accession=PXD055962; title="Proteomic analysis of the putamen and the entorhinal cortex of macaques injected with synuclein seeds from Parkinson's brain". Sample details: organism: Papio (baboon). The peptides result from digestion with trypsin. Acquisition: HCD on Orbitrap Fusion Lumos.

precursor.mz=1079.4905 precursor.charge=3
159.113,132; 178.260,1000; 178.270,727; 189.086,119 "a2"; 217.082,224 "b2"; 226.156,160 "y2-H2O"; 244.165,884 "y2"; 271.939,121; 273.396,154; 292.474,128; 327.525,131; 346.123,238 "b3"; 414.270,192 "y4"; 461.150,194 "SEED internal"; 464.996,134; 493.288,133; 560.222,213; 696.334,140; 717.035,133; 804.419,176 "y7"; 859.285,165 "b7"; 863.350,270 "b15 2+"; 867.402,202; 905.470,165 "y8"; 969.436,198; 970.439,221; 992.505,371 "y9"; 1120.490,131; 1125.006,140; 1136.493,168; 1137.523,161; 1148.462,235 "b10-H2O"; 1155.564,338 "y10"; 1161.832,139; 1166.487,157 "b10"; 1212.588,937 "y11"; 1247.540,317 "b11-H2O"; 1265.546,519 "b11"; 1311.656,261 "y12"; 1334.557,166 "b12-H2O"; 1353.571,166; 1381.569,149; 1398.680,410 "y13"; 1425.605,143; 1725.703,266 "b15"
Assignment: ESETC(+57.02)DHPPIVSEEDISVGYSTFQDGIPK, high, 99%
Mods: carbamidomethylation on C5
Chemical formula: C139H210N34O53S
Monoisotopic mass: 3235.4503 Da
Share of listed intensity explained: 58%
Backbone bonds with an ion: 15 of 28
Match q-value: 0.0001
Protein match: Ankyrin 2 (ANK2, A0A2I3MZ30)
Position in protein: 3710-3738
Neutral mass: 3235.450 Da